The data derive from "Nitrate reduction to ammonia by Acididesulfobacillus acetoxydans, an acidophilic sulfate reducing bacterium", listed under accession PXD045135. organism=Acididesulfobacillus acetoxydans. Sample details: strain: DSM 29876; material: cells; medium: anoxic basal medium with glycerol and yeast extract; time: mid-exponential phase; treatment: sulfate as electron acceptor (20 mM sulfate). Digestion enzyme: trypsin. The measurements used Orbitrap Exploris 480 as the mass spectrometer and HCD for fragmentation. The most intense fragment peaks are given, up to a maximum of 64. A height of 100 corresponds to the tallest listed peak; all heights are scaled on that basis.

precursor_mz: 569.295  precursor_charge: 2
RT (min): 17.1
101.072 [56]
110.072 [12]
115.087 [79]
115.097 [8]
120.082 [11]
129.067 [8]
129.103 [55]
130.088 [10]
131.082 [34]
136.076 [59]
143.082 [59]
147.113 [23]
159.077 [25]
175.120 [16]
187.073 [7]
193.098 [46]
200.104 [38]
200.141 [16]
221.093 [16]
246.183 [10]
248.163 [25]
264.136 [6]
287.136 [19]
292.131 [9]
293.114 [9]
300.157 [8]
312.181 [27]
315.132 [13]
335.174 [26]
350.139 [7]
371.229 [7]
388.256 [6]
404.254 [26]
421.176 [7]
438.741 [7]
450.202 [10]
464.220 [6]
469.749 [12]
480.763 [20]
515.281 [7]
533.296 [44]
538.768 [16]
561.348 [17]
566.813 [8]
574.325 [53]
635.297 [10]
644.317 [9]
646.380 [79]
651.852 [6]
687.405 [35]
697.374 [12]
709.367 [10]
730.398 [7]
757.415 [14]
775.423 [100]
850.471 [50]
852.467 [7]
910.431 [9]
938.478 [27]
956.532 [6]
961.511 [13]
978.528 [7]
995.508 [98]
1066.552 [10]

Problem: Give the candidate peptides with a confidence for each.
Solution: AAGYEIEGVTK
Certainty: 0.99

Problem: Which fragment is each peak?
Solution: 147.113: y1 | 248.163: y2 | 404.254: y4 | 533.296: y5 | 646.380: y6 | 775.423: y7 | 469.749: y8++ | 995.508: y9 | 1066.552: y10 | 143.082: b2 | 200.104: b3 | 129.103: y1-H2O | 130.088: y1-NH3 | 515.281: y5-H2O | 757.415: y7-H2O | 115.087: a2 | 101.072: internal AG-CO | 129.067: internal AG | 159.077: internal EG-CO | 187.073: internal EG | 193.098: internal GY-CO | 221.093: internal GY | 292.131: internal AGY | 293.114: internal YE | 300.157: internal IEG | 350.139: internal GYE | 421.176: internal AGYE | 136.076: imm. Y

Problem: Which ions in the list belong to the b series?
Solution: b2 and b3.

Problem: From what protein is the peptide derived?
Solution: Bifunctional ligase/repressor BirA (birA, A0A8S0VVP7), residues 43 to 53.